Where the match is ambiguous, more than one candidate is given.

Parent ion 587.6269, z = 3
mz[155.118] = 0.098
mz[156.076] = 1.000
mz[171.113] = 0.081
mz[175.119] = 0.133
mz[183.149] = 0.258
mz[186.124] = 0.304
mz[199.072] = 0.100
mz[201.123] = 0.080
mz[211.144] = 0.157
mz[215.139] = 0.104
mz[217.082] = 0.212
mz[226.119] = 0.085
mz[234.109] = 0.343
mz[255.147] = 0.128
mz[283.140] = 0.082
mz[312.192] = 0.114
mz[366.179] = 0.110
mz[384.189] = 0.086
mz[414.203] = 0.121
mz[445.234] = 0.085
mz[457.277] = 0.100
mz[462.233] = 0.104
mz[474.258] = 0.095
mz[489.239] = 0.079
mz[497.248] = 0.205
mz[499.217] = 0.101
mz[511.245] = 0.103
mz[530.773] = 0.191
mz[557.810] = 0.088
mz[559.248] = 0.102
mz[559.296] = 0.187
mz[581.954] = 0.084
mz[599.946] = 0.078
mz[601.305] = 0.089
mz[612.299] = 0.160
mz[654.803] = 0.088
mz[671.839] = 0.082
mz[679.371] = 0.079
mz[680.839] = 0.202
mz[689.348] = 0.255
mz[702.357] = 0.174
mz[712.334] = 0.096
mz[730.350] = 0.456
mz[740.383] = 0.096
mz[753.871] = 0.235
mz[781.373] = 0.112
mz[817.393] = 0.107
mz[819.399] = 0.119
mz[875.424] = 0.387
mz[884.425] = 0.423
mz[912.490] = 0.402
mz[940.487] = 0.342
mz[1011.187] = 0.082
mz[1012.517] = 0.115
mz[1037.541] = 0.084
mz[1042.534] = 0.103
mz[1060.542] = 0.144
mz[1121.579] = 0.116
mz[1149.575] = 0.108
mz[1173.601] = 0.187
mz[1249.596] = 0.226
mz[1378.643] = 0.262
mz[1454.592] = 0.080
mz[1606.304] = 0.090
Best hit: KAANRELNDHLDEVH
Reliability: 99%
Mods: none; Chemical formula: C73H117N25O26; Protein: Alpha-2-macroglobulin RAP C-terminal domain-containing protein (5N226, G5EF26); Position in protein: 193-207; Precursor neutral mass: 1759.859 Da; Cleavage: one end was not made by the enzyme; Order not fixed by the main ion series: K1-A2, A3-D9
Assigned peaks:
156.076 → y1
255.147 → y2
384.189 → y3
499.217 → y4
612.299 → y5
781.373 → y13++
1012.517 → b9
1149.575 → b10
689.348 → b12++
753.871 → b13++
366.179 → y3-H2O
680.839 → b12-NH3++
1121.579 → a10
581.954 → prec-NH3+++

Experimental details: The biological source of the sample is Caenorhabditis elegans. The sample: strain: syp-4::ha(ie29); gfp::cosa-1(meIs8); genotype: HA-tagged SYP-4, GFP-tagged COSA-1; material: meiotic nuclei from germline; time: young adult (48 hours after L1); medium: peptone-enriched nematode growth medium with E. coli OP50; treatment: bait: anti-HA antibody (SYP-4::HA); extract: anti-HA immunoprecipitation, in-gel digestion. The digest was prepared with chymotrypsin.